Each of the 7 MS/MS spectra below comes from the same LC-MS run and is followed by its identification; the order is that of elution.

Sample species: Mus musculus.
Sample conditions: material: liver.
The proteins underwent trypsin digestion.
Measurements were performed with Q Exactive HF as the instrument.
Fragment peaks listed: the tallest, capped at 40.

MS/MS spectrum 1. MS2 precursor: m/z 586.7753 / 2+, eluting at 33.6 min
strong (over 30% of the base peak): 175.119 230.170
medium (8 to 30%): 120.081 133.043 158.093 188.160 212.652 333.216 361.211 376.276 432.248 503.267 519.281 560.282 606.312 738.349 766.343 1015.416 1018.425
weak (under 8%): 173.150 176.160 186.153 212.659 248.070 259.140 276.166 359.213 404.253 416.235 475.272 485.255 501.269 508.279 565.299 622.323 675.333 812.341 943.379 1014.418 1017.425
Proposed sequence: (tmt)-MASSC(cam)MTR (99%)
Bonds covered: 7 of 7
Peak labels: cleaved tag 230.170 | y1 175.119 | b1 361.211 | b2 432.248 | y1-NH3 158.093 | b4 606.312 | b3 519.281 | b5 766.343 | a5 738.349 | a1 333.216 | immonium C(cam) 133.043 | y2-NH3 259.140 | y7 812.341 | a2 404.253 | b3-H2O 501.269 | y2 276.166

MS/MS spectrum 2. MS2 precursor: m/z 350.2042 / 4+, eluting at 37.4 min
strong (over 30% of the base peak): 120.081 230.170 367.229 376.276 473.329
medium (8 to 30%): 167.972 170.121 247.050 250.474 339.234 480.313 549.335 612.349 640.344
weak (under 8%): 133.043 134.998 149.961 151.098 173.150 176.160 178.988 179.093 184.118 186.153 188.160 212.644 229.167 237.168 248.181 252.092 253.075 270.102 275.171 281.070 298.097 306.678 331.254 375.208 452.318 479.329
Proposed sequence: (tmt)-HIC(cam)HFPK(tmt) picked at isotope +1 (95%)
Bonds covered: 5 of 6
Peak labels: immonium F 120.081 | cleaved tag 230.170 | y1 376.276 | b1 367.229 | y2 473.329 | b2 480.313 | b3 640.344 | a1 339.234 | a3 612.349 | y2 2+ 237.168 | immonium C(cam) 133.043 | int(C(cam)H-CO) 270.102 | b1 2+ 184.118 | a2 452.318 | int(C(cam)H) 298.097

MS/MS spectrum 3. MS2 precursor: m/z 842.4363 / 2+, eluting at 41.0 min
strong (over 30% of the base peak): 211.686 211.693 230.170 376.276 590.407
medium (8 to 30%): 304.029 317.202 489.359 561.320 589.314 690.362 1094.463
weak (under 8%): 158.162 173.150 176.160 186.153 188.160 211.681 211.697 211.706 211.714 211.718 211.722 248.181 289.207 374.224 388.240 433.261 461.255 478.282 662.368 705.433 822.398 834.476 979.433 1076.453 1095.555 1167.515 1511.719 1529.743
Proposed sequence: (tmt)-SGSQTC(cam)EDTLK(tmt) (99%)
Bonds covered: 10 of 10
Peak labels: cleaved tag 230.170 | y1 376.276 | y3 590.407 | b8 1094.463 | y2 489.359 | b4 589.314 | b1 317.202 | b5 690.362 | a4 561.320 | b3 461.255 | y4 705.433 | a5 662.368 | b2 374.224 | y7 1095.555 | a3 433.261 | a1 289.207 | b7 979.433 | y5 834.476 | b8-H2O 1076.453

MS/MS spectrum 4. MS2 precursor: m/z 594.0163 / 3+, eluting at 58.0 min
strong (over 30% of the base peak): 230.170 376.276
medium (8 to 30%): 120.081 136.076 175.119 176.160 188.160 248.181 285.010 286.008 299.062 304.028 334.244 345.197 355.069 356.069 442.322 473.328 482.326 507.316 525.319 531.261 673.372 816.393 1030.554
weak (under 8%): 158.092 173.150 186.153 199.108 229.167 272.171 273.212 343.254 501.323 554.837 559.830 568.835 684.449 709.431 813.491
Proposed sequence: (tmt)-DADAVDK(tmt)VMK(tmt) picked at isotope +1 (99%)
Bonds covered: 5 of 9
Peak labels: cleaved tag 230.170 | y1 376.276 | b1 345.197 | b3 531.261 | y4 2+ 482.326 | b6 816.393 | y2 507.316

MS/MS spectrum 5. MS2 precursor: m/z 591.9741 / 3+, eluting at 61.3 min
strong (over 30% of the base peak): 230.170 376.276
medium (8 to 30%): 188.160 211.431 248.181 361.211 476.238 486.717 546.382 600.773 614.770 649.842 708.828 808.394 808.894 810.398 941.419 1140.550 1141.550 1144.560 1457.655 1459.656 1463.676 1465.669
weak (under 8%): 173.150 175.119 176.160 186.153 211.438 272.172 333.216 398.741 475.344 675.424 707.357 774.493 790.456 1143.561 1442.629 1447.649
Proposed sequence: (tmt)-MDSTANEVEAVK(tmt) with a sodium ion in place of a proton (+21.982 Da); the site is not settled (90%)
Peak labels: cleaved tag 230.170 | y1 376.276 | b2 476.238 | y10 2+ 649.842 | y3 546.382 | b1 361.211 | y2 475.344 | y11 2+ 707.357 | a1 333.216 | y4 675.424 | y5 774.493

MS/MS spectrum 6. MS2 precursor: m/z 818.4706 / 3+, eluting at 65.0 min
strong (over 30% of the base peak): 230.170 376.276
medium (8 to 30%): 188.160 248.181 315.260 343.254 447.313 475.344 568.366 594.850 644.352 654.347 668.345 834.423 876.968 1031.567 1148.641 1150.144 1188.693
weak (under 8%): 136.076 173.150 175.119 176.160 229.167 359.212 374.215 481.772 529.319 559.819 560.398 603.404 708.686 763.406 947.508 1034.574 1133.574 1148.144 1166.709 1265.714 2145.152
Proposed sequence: (tmt)-LGETYK(tmt)DHENIIIAK(tmt) with a sodium ion in place of a proton (+21.982 Da) (unlocalised) (90%)
Peak labels: cleaved tag 230.170 | y1 376.276 | y8 2+ 594.850 | y2 447.313 | b1 343.254 | b10 2+ 834.423 | a1 315.260 | y8 1188.693 | b3 529.319 | immonium Y 136.076 | b7 1265.714 | y3 560.398 | b12 2+ 947.508

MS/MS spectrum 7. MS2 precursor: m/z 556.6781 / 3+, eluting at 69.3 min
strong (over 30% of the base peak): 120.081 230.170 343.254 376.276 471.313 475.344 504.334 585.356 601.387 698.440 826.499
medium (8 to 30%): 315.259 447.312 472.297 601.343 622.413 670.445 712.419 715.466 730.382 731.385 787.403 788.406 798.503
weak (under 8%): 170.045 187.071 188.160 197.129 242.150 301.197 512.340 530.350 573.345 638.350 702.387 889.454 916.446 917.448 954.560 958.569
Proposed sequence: (tmt)-LQNLQLQPGK(tmt)A (99%)
Bonds covered: 8 of 10
Peak labels: b3 585.356 | y4 601.387 | cleaved tag 230.170 | b1 343.254 | b2 471.313 | b5 826.499 | b4 698.440 | y3 504.334 | a4 670.445 | a1 315.259 | y2 447.312 | y5-NH3 712.419 | a5 798.503 | y4 2+ 301.197 | int(PGK(tmt)) 512.340 | int(LQ) 242.150